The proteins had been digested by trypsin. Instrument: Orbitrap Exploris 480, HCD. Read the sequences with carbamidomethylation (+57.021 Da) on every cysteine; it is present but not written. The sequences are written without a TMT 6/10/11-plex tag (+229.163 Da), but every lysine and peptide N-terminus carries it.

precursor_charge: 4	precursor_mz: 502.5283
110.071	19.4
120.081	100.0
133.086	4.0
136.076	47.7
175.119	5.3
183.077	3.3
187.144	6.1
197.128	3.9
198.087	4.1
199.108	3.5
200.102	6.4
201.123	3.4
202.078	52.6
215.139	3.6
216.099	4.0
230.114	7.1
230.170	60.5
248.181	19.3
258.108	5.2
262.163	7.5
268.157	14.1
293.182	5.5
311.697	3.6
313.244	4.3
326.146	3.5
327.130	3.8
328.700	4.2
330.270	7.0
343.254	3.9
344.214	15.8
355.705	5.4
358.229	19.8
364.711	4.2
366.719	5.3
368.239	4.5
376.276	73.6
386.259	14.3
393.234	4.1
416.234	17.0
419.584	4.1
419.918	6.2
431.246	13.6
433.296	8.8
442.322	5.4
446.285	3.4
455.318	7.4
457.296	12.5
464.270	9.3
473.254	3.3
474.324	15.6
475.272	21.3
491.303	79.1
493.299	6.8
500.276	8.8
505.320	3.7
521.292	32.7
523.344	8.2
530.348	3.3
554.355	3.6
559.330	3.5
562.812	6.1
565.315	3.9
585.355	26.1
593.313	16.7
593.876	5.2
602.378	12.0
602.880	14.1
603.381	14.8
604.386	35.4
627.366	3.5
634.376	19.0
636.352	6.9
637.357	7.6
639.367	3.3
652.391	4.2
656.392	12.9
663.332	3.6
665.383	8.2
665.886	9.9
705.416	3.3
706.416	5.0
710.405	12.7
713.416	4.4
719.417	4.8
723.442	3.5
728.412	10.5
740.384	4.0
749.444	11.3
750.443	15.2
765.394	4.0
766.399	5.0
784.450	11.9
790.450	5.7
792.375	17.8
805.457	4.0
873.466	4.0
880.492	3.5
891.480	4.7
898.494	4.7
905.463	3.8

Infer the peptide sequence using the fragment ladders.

The precursor ion (m/z 502.5283, charge 4+) has a neutral mass of 2006.084 Da.

We read the y series from the C-terminus, starting from water plus a proton (19.018):
y1 376.276: +357.258 = K(+229.16)
y2 491.303: +115.027 = D
y3 604.386: +113.083 = L/I
y5 880.492: +276.106 = a gap that fits E + F (order open)
Delta mass, final y ion to intact peptide (MH+): 1126.60 = a gap (residues unknown)

Beginning at a proton (1.007), read the b ions from the N-terminus:
b1 344.214: +343.207 = N with the terminal +229.16
b2 457.296: +113.082 = L/I
b3 585.355: +128.059 = Q
b4 656.392: +71.037 = A
b5 784.450: +128.058 = Q
b6 898.494: +114.044 = N

b 898.494 plus y 880.492 differs from the neutral mass plus two protons by 229.11 = a gap that fits Q + T (order open)

The steps fix NLQAQN(229.11 Da)(276.106 Da)LDK, where a mass stands for residues that they leave open. Each L may be isoleucine.

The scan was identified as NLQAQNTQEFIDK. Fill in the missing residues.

TQ accounts for the 229.11 gap (calc. 229.106).
EF accounts for the 276.106 gap (calc. 276.111).
Calculated mass 2006.084 Da; observed 2006.084 Da.

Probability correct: 0.99
Fragment assignments: imm. F at 120.081 | whole tag at 230.170 | b_1 at 344.214 | y_1 at 376.276 | b_2 at 457.296 | y_2 at 491.303 | b_3 at 585.355 | y_3 at 604.386 | b_4-NH3 at 639.367 | b_4 at 656.392 | b_5 at 784.450 | y_5 at 880.492 | b_6 at 898.494